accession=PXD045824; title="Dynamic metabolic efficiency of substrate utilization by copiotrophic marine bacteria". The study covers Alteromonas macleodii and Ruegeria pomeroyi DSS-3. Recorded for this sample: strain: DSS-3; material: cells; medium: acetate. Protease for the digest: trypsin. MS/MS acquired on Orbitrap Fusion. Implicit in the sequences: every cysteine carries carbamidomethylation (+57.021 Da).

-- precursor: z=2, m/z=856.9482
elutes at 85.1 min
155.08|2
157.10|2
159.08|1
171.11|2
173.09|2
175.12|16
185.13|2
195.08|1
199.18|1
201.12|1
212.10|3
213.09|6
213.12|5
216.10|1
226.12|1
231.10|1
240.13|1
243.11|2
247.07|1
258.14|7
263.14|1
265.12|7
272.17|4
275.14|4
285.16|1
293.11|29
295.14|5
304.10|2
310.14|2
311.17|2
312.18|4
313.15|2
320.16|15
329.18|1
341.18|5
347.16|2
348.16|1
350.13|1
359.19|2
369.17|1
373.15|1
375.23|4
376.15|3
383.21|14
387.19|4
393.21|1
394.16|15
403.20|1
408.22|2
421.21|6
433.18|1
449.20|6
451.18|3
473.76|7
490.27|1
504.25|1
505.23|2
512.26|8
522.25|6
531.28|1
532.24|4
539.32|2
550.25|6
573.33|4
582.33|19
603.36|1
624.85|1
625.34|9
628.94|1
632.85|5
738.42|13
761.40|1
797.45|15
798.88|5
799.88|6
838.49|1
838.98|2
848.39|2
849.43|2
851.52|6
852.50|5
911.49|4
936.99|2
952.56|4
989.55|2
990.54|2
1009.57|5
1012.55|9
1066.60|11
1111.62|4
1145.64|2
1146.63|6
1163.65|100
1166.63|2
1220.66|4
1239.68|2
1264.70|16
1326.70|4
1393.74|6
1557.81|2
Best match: GVYETPGGTILLEAHR
How sure: almost certain, 99%
Competing matches: none
Error: -4.4 ppm
Share of listed intensity explained: 68%
Bonds covered: 13 of 15
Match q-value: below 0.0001
Protein: Argininosuccinate synthase (argG, Q5LWG3)
Precursor neutral mass: 1711.882 Da
Residues whose order the peaks leave open: G1-V2, T9-I10
Annotation: 155.08 [int(PG)], 157.10 [b2], 159.08 [int(GT)], 175.12 [y1], 212.10 [int(PGG)], 213.09 [int(ET-H2O)], 216.10 [int(GGT)], 231.10 [int(ET)], 263.14 [int(VY)], 265.12 [int(YE-CO)], 293.11 [int(YE)], 312.18 [y2], 313.15 [int(TPGG)], 320.16 [b3], 329.18 [int(GGTI)], 376.15 [int(YET-H2O)], 383.21 [y3], 394.16 [int(YET)], 421.21 [a4], 449.20 [b4], 512.26 [y4], 522.25 [a5], 532.24 [b5-H2O], 539.32 [int(PGGTIL)], 550.25 [b5], 573.33 [y11-H2O^2], 582.33 [y11^2], 625.34 [y5], 632.85 [y12^2], 738.42 [y6], 952.56 [y8], 1009.57 [y9], 1066.60 [y10], 1145.64 [y11-H2O], 1146.63 [y11-NH3], 1163.65 [y11], 1264.70 [y12], 1393.74 [y13]